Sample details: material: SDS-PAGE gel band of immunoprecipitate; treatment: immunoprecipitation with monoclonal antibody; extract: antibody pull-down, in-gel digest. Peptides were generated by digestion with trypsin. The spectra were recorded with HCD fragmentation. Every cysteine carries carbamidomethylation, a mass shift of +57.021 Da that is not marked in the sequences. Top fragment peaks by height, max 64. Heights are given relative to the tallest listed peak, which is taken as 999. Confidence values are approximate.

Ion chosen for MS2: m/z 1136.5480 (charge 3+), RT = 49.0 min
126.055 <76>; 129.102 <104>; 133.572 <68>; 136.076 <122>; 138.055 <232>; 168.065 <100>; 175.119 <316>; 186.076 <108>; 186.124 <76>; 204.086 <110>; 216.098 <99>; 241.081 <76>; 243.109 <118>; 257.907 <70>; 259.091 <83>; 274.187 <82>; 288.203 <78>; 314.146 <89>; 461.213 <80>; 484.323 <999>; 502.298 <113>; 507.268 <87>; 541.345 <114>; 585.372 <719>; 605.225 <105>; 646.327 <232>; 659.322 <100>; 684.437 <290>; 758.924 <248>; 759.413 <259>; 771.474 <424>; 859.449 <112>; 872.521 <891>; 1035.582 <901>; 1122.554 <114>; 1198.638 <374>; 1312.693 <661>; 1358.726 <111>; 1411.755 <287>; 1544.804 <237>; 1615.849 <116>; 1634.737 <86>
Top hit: GKNQAFIEMNTEEAANTM[+15.9949]VNYYTSVTPVLR
How sure: moderate
Competing matches: GKNQAFIEM[+15.9949]NTEEAANTMVNYYTSVTPVLR (very weak)
What each peak is (best match): [(175.119, "y1"), (288.203, "y2"), (484.323, "y4"), (585.372, "y5"), (684.437, "y6"), (771.474, "y7"), (872.521, "y8"), (1035.582, "y9"), (1198.638, "y10"), (1312.693, "y11"), (1411.755, "y12"), (186.124, "b2"), (646.327, "b6"), (759.413, "b7"), (1634.737, "b15"), (216.098, "int(NT)"), (241.081, "int(EE-H2O)"), (243.109, "int(NQ)"), (259.091, "int(EE)"), (314.146, "int(NQA)"), (461.213, "int(NQAF)"), (136.076, "imm. Y")]